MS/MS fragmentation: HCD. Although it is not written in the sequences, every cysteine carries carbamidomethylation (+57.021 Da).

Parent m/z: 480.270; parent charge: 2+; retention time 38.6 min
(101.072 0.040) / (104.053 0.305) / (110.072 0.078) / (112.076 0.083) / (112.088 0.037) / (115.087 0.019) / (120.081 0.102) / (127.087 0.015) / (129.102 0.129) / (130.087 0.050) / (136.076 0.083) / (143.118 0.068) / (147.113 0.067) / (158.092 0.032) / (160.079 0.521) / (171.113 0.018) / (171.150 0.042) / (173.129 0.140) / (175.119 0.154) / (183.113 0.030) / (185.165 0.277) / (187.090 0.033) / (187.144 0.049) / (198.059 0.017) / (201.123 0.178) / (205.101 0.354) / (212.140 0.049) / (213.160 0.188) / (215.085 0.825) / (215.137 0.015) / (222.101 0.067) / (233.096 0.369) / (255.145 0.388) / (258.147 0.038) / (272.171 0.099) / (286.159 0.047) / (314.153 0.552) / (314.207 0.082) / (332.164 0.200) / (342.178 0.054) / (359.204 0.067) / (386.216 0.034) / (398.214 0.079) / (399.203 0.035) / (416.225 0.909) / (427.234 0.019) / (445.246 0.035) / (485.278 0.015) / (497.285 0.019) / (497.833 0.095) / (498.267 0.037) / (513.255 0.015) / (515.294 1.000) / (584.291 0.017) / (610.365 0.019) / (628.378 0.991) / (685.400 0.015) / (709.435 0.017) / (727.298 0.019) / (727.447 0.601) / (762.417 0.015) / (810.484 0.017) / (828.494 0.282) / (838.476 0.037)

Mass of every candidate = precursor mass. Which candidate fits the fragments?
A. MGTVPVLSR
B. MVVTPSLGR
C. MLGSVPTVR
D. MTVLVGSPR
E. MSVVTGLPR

Choose D, MTVLVGSPR. Matching b and y ions: 2 for A, 2 for B, 2 for C, 11 for D and 3 for E.

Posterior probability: 0.99
Ion assignments:
| m/z | ion |
|---|---|
| 104.053 | imm(M) |
| 112.088 | imm(R-NH3) |
| 158.092 | y1-NH3 |
| 173.129 | int. TV-CO |
| 175.119 | y1 |
| 183.113 | int. TV-H2O |
| 185.165 | int. VL-CO |
| 201.123 | int. TV |
| 205.101 | a2 |
| 213.160 | int. VL |
| 215.085 | b2-H2O |
| 233.096 | b2 |
| 255.145 | y2-NH3 |
| 272.171 | y2 |
| 314.153 | b3-H2O |
| 314.207 | int. TVL |
| 332.164 | b3 |
| 342.178 | y3-NH3 |
| 359.204 | y3 |
| 398.214 | y4-H2O |
| 399.203 | y4-NH3 |
| 416.225 | y4 |
| 427.234 | b4-H2O |
| 445.246 | b4 |
| 497.285 | y5-H2O |
| 498.267 | y5-NH3 |
| 515.294 | y5 |
| 610.365 | y6-H2O |
| 628.378 | y6 |
| 709.435 | y7-H2O |
| 727.447 | y7 |
| 810.484 | y8-H2O |
| 828.494 | y8 |